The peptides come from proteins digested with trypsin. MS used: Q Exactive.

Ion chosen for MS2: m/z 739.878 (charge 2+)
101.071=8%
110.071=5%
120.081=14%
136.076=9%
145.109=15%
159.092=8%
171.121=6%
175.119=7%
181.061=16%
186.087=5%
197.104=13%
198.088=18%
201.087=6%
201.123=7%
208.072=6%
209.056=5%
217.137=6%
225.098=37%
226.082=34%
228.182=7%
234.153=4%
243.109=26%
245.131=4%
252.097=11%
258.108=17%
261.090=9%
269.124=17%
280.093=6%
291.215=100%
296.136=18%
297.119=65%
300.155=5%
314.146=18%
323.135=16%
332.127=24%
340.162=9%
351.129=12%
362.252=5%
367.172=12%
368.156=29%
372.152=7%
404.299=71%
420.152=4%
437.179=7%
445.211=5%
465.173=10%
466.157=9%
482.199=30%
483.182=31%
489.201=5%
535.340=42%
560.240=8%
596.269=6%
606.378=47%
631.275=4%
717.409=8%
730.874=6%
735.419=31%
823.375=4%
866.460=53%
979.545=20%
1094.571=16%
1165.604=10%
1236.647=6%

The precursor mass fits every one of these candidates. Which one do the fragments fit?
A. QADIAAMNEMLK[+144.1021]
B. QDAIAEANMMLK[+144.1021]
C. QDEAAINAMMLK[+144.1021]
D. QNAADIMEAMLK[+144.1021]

Option D. Ion types: b and y; matched: 3 for A, 3 for B, 3 for C and 12 for D.

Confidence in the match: 99%
Annotation: 101.071 a1 | 145.109 whole tag | 186.087 int NA | 201.087 int EA | 217.137 int IM-CO | 225.098 b2-H2O | 226.082 b2-NH3 | 243.109 b2 | 245.131 int IM | 258.108 int AAD | 261.090 int ME | 291.215 y1 | 296.136 b3-H2O | 297.119 b3-NH3 | 300.155 int ADI | 314.146 b3 | 332.127 int MEA | 367.172 b4-H2O | 368.156 b4-NH3 | 372.152 int NAAD | 404.299 y2 | 445.211 int IMEA | 482.199 b5-H2O | 483.182 b5-NH3 | 489.201 int DIME | 535.340 y3 | 596.269 b6-NH3 | 606.378 y4 | 717.409 y5-H2O | 730.874 parent-H2O++ | 735.419 y5 | 866.460 y6 | 979.545 y7 | 1094.571 y8 | 1165.604 y9 | 1236.647 y10